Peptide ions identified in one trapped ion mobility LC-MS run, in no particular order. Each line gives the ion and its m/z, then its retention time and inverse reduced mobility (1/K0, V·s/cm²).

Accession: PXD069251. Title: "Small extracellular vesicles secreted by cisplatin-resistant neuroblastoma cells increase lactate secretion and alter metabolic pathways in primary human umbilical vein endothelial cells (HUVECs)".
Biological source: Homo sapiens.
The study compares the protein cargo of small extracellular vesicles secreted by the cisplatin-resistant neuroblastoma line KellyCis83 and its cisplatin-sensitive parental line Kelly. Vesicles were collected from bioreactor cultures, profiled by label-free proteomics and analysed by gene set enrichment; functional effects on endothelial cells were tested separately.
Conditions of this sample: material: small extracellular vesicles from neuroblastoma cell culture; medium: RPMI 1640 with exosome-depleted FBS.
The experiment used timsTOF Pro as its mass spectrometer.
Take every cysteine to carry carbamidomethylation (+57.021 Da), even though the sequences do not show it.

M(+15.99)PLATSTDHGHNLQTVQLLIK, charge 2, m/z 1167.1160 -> 1/K0 1.324, RT 30.7 min
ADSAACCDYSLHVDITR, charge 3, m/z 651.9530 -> 1/K0 0.865, RT 27.8 min
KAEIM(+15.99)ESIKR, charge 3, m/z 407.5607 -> 1/K0 0.744, RT 9.5 min
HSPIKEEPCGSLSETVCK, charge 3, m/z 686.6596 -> 1/K0 0.879, RT 16.9 min
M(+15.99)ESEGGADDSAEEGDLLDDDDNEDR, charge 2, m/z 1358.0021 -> 1/K0 1.230, RT 26.5 min
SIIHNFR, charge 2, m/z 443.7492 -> 1/K0 0.803, RT 14.7 min
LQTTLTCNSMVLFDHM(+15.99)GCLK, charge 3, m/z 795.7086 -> 1/K0 1.023, RT 37.7 min
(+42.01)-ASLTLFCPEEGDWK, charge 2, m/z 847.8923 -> 1/K0 1.058, RT 46.0 min
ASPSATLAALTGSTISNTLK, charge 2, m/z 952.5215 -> 1/K0 1.283, RT 47.0 min
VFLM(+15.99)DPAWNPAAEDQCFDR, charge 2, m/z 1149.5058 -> 1/K0 1.230, RT 43.0 min
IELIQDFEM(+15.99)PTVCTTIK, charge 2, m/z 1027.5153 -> 1/K0 1.177, RT 44.1 min
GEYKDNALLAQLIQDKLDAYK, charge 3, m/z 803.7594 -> 1/K0 1.014, RT 43.8 min
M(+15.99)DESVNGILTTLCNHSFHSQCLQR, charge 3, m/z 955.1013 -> 1/K0 1.078, RT 38.9 min
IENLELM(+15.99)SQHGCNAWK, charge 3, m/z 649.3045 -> 1/K0 0.843, RT 24.0 min
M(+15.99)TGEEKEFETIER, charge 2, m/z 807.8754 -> 1/K0 1.039, RT 18.9 min
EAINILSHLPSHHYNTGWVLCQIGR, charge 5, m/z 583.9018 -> 1/K0 0.867, RT 41.5 min
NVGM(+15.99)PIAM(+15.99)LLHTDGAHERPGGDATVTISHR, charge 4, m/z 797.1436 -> 1/K0 1.006, RT 28.1 min
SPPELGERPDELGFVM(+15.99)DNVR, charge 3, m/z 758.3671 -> 1/K0 0.897, RT 34.7 min
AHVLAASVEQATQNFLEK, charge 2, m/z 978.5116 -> 1/K0 1.260, RT 38.7 min
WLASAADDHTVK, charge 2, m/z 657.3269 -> 1/K0 0.997, RT 17.2 min
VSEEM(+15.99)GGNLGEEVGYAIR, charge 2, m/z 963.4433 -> 1/K0 1.114, RT 32.5 min
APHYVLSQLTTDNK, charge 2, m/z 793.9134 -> 1/K0 1.047, RT 24.0 min
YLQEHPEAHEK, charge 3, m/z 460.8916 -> 1/K0 0.749, RT 8.0 min
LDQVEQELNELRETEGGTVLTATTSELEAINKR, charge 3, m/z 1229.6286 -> 1/K0 1.344, RT 52.7 min
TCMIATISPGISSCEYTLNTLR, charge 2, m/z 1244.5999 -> 1/K0 1.284, RT 44.9 min
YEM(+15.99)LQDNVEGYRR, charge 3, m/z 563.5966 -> 1/K0 0.831, RT 18.9 min
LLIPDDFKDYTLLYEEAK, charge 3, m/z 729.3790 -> 1/K0 0.974, RT 49.9 min
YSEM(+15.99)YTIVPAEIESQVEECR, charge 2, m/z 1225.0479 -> 1/K0 1.314, RT 43.0 min
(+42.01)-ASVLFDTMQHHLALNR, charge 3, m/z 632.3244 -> 1/K0 0.880, RT 40.3 min
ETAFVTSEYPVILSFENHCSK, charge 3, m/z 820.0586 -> 1/K0 1.050, RT 44.7 min
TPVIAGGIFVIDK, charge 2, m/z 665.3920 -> 1/K0 0.965, RT 43.9 min
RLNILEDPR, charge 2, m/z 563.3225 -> 1/K0 0.924, RT 21.3 min
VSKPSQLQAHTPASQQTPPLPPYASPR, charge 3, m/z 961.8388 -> 1/K0 1.003, RT 25.0 min
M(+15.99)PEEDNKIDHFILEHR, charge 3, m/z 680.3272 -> 1/K0 0.908, RT 23.6 min
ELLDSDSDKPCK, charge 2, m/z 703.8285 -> 1/K0 0.985, RT 13.2 min
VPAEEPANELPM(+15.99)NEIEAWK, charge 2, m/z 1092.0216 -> 1/K0 1.187, RT 37.1 min
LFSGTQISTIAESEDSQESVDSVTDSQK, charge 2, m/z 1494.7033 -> 1/K0 1.377, RT 38.0 min
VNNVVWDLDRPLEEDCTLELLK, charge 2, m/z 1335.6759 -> 1/K0 1.337, RT 50.6 min
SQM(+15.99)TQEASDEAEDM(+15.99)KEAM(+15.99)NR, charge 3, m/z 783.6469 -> 1/K0 0.942, RT 10.4 min
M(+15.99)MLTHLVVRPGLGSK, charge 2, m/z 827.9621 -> 1/K0 1.111, RT 25.8 min
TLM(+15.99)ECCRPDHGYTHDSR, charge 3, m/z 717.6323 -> 1/K0 0.886, RT 9.7 min
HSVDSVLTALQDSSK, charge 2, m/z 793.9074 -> 1/K0 1.037, RT 31.6 min
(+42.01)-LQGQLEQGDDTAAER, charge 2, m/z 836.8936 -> 1/K0 1.037, RT 21.3 min
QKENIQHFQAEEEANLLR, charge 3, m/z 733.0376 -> 1/K0 0.899, RT 26.1 min
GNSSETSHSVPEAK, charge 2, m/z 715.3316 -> 1/K0 1.022, RT 9.3 min
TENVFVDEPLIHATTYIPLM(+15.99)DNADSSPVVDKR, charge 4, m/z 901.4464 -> 1/K0 1.041, RT 45.5 min
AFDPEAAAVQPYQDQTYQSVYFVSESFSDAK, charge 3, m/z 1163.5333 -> 1/K0 1.166, RT 51.3 min
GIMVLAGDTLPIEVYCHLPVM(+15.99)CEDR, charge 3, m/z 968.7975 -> 1/K0 1.008, RT 51.8 min
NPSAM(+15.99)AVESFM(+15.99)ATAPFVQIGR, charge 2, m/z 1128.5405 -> 1/K0 1.225, RT 43.8 min
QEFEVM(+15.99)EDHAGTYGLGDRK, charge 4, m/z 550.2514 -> 1/K0 0.837, RT 21.2 min
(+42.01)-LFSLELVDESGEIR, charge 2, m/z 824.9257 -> 1/K0 1.037, RT 58.3 min
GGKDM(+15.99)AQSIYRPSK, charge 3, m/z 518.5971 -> 1/K0 0.812, RT 9.8 min
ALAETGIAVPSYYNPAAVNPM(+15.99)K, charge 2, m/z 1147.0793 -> 1/K0 1.247, RT 38.8 min
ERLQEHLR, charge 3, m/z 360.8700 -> 1/K0 0.695, RT 9.5 min
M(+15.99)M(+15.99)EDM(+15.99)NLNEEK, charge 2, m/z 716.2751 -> 1/K0 0.975, RT 10.3 min
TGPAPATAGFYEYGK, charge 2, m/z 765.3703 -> 1/K0 1.015, RT 27.4 min